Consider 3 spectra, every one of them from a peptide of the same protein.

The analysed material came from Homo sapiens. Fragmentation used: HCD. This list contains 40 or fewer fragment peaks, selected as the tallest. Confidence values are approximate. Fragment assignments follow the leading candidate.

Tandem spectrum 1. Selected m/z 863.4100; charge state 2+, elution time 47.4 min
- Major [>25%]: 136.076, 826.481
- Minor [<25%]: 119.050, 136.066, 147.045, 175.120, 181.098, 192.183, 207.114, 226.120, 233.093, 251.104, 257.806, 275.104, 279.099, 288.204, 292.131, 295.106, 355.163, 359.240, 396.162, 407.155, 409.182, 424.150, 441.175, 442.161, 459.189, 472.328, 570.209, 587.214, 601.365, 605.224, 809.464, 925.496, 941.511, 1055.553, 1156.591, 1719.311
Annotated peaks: 175.120 -> y1 +R | 288.204 -> y2 +L | 359.240 -> y3 +A | 472.328 -> y4 +L | 601.365 -> y5 +E | 826.481 -> y7 +PQ | 941.511 -> y8 +D | 1055.553 -> y9 +N | 1156.591 -> y10 +T | 279.099 -> b2 +YD | 442.161 -> b3 +Y | 570.209 -> b4 +Q | 809.464 -> y7-NH3 | 424.150 -> b3-H2O | 251.104 -> a2 | 226.120 -> int PQ | 292.131 -> int YQ | 355.163 -> int PQE | 407.155 -> int DYQ | 136.076 -> Y immonium
Rank 1: YDYQTNDPQELALR [99%]

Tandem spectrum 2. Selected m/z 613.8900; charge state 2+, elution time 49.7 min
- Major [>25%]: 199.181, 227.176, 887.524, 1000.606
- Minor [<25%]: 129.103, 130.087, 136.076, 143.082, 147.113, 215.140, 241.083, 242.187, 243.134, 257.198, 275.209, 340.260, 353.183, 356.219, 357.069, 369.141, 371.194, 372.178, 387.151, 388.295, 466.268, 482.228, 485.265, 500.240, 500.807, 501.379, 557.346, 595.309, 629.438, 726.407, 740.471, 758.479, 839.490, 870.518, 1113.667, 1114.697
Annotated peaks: 147.113 -> y1 +K | 275.209 -> y2 +K | 388.295 -> y3 +I | 501.379 -> y4 +L | 629.438 -> y5 +Q | 758.479 -> y6 +E | 887.524 -> y7 +E | 1000.606 -> y8 +L | 500.807 -> y8 2+ | 557.346 -> y9 2+ +L | 227.176 -> b2 +IL | 340.260 -> b3 +L | 726.407 -> b6 +EEQ | 839.490 -> b7 +L | 129.103 -> y1-H2O | 130.087 -> y1-NH3 | 257.198 -> y2-H2O | 740.471 -> y6-H2O | 199.181 -> a2 | 215.140 -> int LE-CO | 242.187 -> int IK | 243.134 -> int LE | 353.183 -> int EQL-H2O | 356.219 -> int LLE | 369.141 -> int EEQ-H2O | 371.194 -> int EQL | 372.178 -> int LEE | 387.151 -> int EEQ | 485.265 -> int LLEE | 500.240 -> int LEEQ
Rank 1: ILLEEQLIKK [99%]

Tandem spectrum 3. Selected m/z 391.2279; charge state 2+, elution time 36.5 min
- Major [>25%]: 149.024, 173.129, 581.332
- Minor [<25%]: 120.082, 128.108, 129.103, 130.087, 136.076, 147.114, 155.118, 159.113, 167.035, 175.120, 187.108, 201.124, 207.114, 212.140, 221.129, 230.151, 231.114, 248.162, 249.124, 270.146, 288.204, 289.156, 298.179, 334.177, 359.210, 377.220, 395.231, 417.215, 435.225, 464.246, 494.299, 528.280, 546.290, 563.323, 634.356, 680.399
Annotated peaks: 147.114 -> y1 +K | 248.162 -> y2 +T | 395.231 -> y3 +F | 494.299 -> y4 +V | 581.332 -> y5 +S | 680.399 -> y6 +V | 201.124 -> b2 +TV | 129.103 -> y1-H2O | 130.087 -> y1-NH3 | 230.151 -> y2-H2O | 377.220 -> y3-H2O | 563.323 -> y5-H2O | 270.146 -> b3-H2O | 173.129 -> a2 | 159.113 -> int VS-CO | 187.108 -> int VS | 221.129 -> int FT-CO | 231.114 -> int FT-H2O | 249.124 -> int FT | 334.177 -> int SVF | 435.225 -> int SVFT | 120.082 -> F immonium
Rank 1: TVSVFTK [99%]

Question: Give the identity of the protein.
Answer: Tyrosine-protein kinase ITK/TSK (ITK, Q08881).

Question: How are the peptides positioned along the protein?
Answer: ILLEEQLIKK (5-14), YDYQTNDPQELALR (180-193), TVSVFTK (274-280).

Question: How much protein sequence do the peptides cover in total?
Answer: A total of 31 of 620 residues (5%).